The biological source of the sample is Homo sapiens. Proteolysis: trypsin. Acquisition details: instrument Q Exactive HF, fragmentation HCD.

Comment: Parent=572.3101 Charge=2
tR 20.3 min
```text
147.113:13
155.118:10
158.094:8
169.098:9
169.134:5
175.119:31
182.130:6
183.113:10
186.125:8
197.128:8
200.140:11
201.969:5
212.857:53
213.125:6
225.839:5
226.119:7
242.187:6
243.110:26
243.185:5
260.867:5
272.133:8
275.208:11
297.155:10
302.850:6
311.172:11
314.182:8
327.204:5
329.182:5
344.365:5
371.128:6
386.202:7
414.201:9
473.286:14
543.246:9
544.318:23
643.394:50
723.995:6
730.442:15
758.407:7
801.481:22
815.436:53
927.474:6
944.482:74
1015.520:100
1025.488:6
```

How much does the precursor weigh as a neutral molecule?
Result 1142.606 Da; calc: (m/z − 1.00728) × 2.

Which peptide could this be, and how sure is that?
KAEGSPNQGKK
Conf.: 0.99
Other candidates: -

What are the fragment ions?
y1: 147.113
y2: 275.208
y7: 758.407
y8: 815.436
y9: 944.482
y10: 1015.520
b2: 200.140
b3: 329.182
b4: 386.202
b2-H2O: 182.130
b2-NH3: 183.113
b3-H2O: 311.172
internal GK: 186.125
internal NQ: 243.110
internal QGK: 314.182

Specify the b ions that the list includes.
b2, b3 and b4.

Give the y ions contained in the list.
y1, y2, y7, y8, y9 and y10.